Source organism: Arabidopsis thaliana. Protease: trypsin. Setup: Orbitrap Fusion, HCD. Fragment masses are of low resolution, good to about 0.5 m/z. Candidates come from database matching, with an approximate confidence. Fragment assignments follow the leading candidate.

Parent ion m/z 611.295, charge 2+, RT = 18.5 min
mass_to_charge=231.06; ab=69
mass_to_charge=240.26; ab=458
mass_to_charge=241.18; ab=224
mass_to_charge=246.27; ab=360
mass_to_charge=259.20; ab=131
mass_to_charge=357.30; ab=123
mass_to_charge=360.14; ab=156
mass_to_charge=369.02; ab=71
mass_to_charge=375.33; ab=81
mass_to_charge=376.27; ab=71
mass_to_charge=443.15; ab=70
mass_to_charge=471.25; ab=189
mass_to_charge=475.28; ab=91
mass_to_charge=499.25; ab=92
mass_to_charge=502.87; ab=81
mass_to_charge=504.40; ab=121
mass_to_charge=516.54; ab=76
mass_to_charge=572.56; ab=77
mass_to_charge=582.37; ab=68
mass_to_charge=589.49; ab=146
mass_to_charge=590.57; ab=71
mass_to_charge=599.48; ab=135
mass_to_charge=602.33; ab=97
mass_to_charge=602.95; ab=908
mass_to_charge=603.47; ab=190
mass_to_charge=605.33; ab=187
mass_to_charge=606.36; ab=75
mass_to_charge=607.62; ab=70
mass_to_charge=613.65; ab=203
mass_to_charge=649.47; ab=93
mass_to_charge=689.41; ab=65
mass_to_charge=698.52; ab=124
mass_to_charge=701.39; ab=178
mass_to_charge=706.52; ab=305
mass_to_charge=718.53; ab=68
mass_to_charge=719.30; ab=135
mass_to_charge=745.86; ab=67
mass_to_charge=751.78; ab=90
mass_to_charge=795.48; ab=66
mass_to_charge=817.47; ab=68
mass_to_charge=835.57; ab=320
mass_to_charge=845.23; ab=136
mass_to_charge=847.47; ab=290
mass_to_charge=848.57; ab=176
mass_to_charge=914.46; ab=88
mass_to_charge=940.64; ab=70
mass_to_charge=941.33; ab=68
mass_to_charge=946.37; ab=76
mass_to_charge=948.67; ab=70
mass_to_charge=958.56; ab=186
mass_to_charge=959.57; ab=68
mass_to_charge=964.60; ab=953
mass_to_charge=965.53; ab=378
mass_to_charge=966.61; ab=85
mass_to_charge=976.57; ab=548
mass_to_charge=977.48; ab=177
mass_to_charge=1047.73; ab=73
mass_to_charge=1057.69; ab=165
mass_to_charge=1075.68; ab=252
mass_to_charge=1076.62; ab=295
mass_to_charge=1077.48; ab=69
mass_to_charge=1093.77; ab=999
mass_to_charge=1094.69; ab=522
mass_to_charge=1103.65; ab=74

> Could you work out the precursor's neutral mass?
1220.575 Da, which is the difference m/z − 1.00728 multiplied by 2.

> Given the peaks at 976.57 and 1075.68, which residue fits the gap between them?
Taking the difference yields 99.11, in agreement with valine (V), residue mass 99.07.

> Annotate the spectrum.
246.27: y2, 375.33: y3, 504.40: y4, 605.33: y5, 706.52: y6, 835.57: y7, 964.60: y8, 1093.77: y9, 516.54: b4, 718.53: b6, 847.47: b7, 976.57: b8, 1075.68: b9, 357.30: y3-H2O, 689.41: y6-NH3, 817.47: y7-H2O, 1076.62: y9-NH3, 240.26: b2-H2O, 499.25: b4-NH3, 599.48: b5-H2O, 701.39: b6-NH3, 958.56: b8-H2O, 1057.69: b9-H2O, 1047.73: a9, 602.33: precursor-H2O++, 606.36: y5 M+1, 848.57: b7 M+1, 965.53: y8 M+1, 977.48: b8 M+1, 1077.48: y9-NH3 M+1, 1094.69: y9 M+1

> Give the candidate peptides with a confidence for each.
KEEETTEEVK
Reliability: 99%

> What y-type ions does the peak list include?
y2, y3, y4, y5, y6, y7, y8 and y9.

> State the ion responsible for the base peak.
m/z 1093.77: y9, the last 9 residues (EEETTEEVK), charge 1+.